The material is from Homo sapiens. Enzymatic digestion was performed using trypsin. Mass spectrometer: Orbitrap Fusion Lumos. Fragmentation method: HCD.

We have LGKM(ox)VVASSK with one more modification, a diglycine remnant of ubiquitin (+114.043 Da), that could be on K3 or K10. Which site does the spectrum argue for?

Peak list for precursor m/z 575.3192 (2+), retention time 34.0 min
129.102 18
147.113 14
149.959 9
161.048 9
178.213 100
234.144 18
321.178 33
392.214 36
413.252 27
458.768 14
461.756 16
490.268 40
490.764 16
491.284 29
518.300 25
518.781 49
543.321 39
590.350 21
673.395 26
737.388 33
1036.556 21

ion(s): y3 at 321.178, y4 at 392.214 and y7 at 737.388 | fits: K3 | does not fit: K10. The site of modification is K3; the peptide is LGK(gg)M(ox)VVASSK.

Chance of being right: 99%
Fragment annotation: 129.102: y1-H2O | 147.113: y1 | 234.144: y2 | 321.178: y3 | 392.214: y4 | 413.252: b3 | 490.268: y8 2+ | 491.284: y5 | 518.781: y9 2+ | 543.321: precursor-CH4SO 2+ | 590.350: y6 | 737.388: y7 | 1036.556: y9